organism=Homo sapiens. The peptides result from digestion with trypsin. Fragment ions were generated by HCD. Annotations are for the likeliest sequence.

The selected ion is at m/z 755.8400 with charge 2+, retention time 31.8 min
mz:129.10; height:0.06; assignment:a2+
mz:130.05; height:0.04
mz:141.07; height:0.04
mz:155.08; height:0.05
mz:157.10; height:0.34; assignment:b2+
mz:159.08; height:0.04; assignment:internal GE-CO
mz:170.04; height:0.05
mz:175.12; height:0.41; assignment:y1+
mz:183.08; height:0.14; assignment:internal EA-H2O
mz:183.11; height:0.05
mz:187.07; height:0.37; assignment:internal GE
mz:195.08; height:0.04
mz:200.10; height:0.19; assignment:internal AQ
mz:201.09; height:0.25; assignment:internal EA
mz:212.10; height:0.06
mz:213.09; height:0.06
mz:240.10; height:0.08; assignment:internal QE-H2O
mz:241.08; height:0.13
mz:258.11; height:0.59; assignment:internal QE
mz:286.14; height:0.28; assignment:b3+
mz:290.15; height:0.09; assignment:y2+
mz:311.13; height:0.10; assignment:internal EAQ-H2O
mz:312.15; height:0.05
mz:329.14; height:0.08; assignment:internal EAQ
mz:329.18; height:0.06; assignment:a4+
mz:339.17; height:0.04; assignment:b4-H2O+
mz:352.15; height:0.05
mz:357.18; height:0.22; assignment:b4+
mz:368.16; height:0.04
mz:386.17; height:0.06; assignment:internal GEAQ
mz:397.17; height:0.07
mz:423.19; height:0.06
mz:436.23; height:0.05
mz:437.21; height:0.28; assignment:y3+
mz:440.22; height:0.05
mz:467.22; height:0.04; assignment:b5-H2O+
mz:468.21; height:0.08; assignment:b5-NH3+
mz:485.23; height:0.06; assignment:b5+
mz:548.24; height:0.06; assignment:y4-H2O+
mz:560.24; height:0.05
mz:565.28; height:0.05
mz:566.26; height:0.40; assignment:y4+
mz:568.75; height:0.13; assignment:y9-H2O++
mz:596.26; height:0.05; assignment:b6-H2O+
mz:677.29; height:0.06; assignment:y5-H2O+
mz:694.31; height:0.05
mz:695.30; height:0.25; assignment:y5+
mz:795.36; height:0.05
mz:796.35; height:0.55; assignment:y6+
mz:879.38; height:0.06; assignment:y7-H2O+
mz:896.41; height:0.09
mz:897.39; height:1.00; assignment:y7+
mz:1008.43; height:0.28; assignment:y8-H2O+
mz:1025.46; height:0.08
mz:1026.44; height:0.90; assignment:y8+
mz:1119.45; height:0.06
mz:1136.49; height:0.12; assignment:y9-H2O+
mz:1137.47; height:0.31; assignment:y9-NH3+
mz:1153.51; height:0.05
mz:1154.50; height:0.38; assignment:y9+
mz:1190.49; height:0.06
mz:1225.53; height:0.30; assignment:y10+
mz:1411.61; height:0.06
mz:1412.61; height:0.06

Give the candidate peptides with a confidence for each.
{"VGEAQETTEEFN(deam)R": "highly likely, 90%"}